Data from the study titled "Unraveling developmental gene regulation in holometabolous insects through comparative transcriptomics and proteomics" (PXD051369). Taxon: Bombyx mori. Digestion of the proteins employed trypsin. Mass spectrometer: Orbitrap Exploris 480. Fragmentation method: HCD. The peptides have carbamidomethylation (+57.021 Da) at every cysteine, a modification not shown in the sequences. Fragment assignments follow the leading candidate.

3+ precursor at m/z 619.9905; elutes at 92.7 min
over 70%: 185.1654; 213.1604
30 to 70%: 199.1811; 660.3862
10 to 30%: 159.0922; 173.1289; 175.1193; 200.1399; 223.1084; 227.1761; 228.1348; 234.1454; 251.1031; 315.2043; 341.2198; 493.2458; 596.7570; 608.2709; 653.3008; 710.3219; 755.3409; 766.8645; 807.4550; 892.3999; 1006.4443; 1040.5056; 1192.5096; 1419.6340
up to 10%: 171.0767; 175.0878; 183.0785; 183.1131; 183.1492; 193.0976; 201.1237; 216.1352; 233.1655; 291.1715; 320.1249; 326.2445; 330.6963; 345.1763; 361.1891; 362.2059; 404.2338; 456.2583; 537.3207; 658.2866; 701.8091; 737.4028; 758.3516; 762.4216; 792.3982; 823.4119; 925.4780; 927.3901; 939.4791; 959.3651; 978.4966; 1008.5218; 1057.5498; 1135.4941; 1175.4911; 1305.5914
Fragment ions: 185.1654 is a2, 199.1811 is LI-CO internal, 200.1399 is IN-CO internal, 213.1604 is b2, 216.1352 is y2-H2O, 227.1761 is LI internal, 228.1348 is IN internal, 234.1454 is y2, 326.2445 is b3, 341.2198 is IIN internal, 345.1763 is y3-NH3, 362.2059 is y3, 493.2458 is y4, 596.7570 is y10(2+), 608.2709 is y5, 653.3008 is y11(2+), 701.8091 is y12-NH3(2+), 710.3219 is y12(2+), 755.3409 is y6, 758.3516 is y13-NH3(2+), 766.8645 is y13(2+), 823.4119 is y14(2+), 892.3999 is y7, 1006.4443 is y8, 1135.4941 is y9, 1175.4911 is y10-NH3, 1192.5096 is y10, 1305.5914 is y11, 1419.6340 is y12
Best match: VLIINLGENHFDMQSK
Est. probability: 0.99
Not ruled out: none in contention
Precursor mass error: +2.3 ppm
Matched intensity: 65%
Cleavages seen: 13 of 15